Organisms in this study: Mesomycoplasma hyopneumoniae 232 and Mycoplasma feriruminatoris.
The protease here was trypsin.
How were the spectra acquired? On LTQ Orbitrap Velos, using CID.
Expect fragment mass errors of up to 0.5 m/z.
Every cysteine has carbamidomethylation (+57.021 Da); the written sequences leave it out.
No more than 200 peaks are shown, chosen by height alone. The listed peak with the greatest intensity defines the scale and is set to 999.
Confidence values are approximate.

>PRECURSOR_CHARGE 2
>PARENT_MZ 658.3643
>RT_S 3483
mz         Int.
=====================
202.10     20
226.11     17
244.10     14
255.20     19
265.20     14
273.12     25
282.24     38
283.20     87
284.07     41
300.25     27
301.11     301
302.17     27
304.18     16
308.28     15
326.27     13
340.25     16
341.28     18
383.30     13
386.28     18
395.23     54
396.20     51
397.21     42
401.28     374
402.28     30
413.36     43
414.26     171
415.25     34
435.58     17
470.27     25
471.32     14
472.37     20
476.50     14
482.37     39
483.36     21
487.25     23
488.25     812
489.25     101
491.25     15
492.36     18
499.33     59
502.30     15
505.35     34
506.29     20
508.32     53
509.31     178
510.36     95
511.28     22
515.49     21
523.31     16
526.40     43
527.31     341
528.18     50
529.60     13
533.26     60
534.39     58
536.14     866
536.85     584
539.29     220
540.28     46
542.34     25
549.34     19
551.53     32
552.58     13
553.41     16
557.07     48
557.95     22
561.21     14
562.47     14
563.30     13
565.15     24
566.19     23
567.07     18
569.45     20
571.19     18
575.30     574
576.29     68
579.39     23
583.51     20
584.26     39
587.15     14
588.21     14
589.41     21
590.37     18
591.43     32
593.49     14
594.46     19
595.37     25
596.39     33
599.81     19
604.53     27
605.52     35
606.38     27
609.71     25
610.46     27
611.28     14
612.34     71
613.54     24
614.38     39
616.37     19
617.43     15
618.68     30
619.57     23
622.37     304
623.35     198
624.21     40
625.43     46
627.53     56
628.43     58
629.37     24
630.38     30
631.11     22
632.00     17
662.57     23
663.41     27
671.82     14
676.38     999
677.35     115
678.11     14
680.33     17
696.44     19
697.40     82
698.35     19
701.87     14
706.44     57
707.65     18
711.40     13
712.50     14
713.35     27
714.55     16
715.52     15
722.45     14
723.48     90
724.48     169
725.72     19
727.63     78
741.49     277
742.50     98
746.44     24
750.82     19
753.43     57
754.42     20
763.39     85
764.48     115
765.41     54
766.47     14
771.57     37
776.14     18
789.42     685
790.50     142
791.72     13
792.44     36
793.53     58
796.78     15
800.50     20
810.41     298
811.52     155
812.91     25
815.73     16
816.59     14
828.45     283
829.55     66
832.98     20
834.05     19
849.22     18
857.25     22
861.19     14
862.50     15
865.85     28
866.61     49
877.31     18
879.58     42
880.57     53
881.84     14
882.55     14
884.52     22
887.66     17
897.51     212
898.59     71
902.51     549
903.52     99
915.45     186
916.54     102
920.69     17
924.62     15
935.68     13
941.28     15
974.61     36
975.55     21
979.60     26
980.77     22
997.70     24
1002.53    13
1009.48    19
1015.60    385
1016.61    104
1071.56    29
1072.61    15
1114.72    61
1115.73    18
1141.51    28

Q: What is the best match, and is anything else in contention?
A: NSVILITSSPER (confident, 99%)

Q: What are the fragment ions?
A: 401.28 (y3+); 488.25 (y4+); 575.30 (y5+); 676.38 (y6+); 789.42 (y7+); 902.51 (y8+); 1015.60 (y9+); 1114.72 (y10+); 301.11 (b3+); 414.26 (b4+); 527.31 (b5+); 741.49 (b7+); 828.45 (b8+); 915.45 (b9+); 470.27 (y4-H2O+); 884.52 (y8-H2O+); 283.20 (b3-H2O+); 509.31 (b5-H2O+); 622.37 (b6-H2O+); 723.48 (b7-H2O+); 724.48 (b7-NH3+); 810.41 (b8-H2O+); 897.51 (b9-H2O+); 273.12 (a3+); 402.28 (y3+ iso1); 415.25 (b4+ iso1); 489.25 (y4+ iso1); 528.18 (b5+ iso1); 576.29 (y5+ iso1); 677.35 (y6+ iso1); 742.50 (b7+ iso1); 790.50 (y7+ iso1); 829.55 (b8+ iso1); 903.52 (y8+ iso1); 916.54 (b9+ iso1); 1016.61 (y9+ iso1); 1115.73 (y10+ iso1)

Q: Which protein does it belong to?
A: Thioredoxin domain-containing protein (mhp009, Q602E1, Mesomycoplasma hyopneumoniae), residues 294 to 305.